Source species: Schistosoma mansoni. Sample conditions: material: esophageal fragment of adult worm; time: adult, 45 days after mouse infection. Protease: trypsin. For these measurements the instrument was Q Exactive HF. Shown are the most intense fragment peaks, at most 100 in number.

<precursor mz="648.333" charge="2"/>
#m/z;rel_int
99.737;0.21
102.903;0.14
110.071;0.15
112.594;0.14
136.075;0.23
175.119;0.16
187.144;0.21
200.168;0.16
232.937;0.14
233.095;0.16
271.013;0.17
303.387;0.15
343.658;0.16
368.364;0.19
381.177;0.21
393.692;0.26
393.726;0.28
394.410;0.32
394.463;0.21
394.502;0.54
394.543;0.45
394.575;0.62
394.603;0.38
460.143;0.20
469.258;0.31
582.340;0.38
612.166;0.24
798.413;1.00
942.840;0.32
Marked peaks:
y1 +R	175.119
y3 +FF	469.258
y4 +L	582.340
y6 +TD	798.413
b4-H2O	381.177
Ranked matches:
- [Gln->pyro-Glu]-QLSSVTDLFFR - fairly high, 90%
Mods: cyclisation to pyroglutamate on the N-terminus; Formula: C60H90N14O18; Calculated monoisotopic mass: 1294.6558 Da; Cleavages seen: 4 of 10; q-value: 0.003; Protein: CSN8_PSD8_EIF3K domain-containing protein (G4VAX2); Order not shown by the fragments: Q1-V5, T6-D7